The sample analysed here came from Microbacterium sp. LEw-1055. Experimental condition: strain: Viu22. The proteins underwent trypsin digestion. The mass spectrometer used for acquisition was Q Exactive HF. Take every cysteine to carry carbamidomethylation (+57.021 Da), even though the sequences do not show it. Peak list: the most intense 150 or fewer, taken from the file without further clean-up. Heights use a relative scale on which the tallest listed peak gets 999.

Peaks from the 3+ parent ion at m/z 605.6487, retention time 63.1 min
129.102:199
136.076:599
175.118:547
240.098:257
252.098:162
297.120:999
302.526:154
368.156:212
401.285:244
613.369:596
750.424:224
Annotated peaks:
175.118 → y1
401.285 → y3
613.369 → y5
750.424 → y6
240.098 → b3
297.120 → b4
368.156 → b5
136.076 → Imm-Y
Possible peptides:
1) [-17.0265]-QGAGAVYLNAHHPDILR	0.90
PTMs: cyclisation to pyroglutamate on the N-terminus
Explained intensity: 88%
Bonds covered: 7 of 16
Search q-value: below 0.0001
Measured neutral mass: 1813.924 Da
Order not fixed by the main ion series: Q1-A3, V6-H11, P13-D14